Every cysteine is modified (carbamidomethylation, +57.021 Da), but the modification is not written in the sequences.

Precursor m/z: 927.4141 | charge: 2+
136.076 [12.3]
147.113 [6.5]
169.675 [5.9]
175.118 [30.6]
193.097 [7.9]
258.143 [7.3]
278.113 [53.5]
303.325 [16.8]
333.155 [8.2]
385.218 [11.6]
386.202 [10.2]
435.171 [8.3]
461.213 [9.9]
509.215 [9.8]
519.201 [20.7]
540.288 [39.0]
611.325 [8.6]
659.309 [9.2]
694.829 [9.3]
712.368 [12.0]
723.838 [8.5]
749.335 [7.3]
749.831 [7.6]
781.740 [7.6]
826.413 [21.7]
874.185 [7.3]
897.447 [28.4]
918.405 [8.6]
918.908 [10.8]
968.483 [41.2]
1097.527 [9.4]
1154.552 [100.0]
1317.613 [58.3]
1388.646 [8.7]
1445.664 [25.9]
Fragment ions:
| m/z | ion |
|---|---|
| 1154.55 | y11 |
| 1317.61 | y12 |
| 968.48 | y9 |
| 540.29 | y4 |
| 897.45 | y8 |
| 1445.66 | y13 |
| 826.41 | y7 |
| 519.20 | b5-H2O |
| 136.08 | Y immonium |
| 712.37 | y6 |
| 385.22 | y3-H2O |
| 918.91 | parent-NH3++ |
| 386.20 | y3-NH3 |
| 1097.53 | y10 |
| 659.31 | y12++ |
| 918.41 | parent-H2O++ |
| 611.33 | y5 |
| 193.10 | a2 |
| 258.14 | y2-NH3 |
| 147.11 | y1 |
Putative IDs:
1) YGMGQYGEAANTAHQQK (0.98)
Mods: none
Error: -1.4 ppm
Share of listed intensity explained: 69%
Bond coverage: 11 of 16
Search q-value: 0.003
Order taken from the database: Y1-G4, H14-Q16

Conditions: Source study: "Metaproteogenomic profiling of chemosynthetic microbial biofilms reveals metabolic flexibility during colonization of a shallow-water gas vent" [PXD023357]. Conditions of this sample: organism: microbial mat metagenome (Epsilon- and Gammaproteobacteria); material: filamentous microbial biofilm; setting: shallow-water marine gas vent, about 3 m depth; extract: total protein, Laemmli buffer and urea, in-gel trypsin digest; method: label-free nanoLC-MS/MS, C18, Q Exactive HF, data-dependent acquisition. Digestion enzyme: trypsin.